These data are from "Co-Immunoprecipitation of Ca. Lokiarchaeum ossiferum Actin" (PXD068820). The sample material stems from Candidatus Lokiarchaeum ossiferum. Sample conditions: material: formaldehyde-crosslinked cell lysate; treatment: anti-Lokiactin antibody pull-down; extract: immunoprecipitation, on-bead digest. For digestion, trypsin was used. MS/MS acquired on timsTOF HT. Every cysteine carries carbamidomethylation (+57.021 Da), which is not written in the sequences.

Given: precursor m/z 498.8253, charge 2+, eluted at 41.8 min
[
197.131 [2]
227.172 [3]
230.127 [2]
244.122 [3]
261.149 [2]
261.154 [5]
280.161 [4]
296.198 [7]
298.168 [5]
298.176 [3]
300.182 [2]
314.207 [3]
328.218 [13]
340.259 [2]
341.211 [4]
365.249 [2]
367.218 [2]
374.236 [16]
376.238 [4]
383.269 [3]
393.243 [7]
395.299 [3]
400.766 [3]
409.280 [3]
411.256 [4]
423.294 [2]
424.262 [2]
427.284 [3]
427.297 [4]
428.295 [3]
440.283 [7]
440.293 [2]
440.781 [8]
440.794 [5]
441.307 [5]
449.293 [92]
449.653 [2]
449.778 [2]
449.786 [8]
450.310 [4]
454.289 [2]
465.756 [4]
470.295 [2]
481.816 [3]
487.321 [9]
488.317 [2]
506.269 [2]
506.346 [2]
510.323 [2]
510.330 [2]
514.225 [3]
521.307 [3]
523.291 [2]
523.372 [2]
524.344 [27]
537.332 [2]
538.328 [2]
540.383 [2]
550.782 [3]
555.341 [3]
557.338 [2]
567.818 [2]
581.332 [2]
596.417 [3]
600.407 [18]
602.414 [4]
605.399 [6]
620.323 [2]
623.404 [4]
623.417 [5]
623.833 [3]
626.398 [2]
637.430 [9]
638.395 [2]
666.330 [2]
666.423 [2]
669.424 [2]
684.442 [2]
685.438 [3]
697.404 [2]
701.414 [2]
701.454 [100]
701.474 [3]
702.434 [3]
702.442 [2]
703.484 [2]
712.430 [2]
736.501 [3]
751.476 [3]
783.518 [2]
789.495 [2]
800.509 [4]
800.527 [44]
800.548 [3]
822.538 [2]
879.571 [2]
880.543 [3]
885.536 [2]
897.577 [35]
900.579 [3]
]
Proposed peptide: VPVTILINK
Conf.: 0.99
Competing matches: none
Modified residues: none
Elemental formula: C47H85N11O12
Monoisotopic mass: 995.6379 Da
Error: -1.9 ppm
Matched intensity: 66%
Bond coverage: 7 of 8
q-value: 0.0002
Order taken from the database: N8-K9
Peaks accounted for: 197.13 is b(2), 261.15 is y(2), 296.20 is b(3), 298.18 is internal PVT, 314.21 is internal VTI, 340.26 is internal ILI, 374.24 is y(3), 400.77 is y(7)++, 440.28 is y(8)-H2O++, 440.78 is y(8)-NH3++, 441.31 is internal TILI, 449.29 is y(8)++, 470.30 is y(4)-NH3, 487.32 is y(4), 510.33 is b(5), 524.34 is internal PVTIL, 600.41 is y(5), 605.40 is b(6)-H2O, 623.42 is b(6), 637.43 is internal PVTILI, 684.44 is y(6)-NH3, 701.45 is y(6), 736.50 is b(7), 800.53 is y(7), 879.57 is y(8)-H2O, 880.54 is y(8)-NH3, 897.58 is y(8)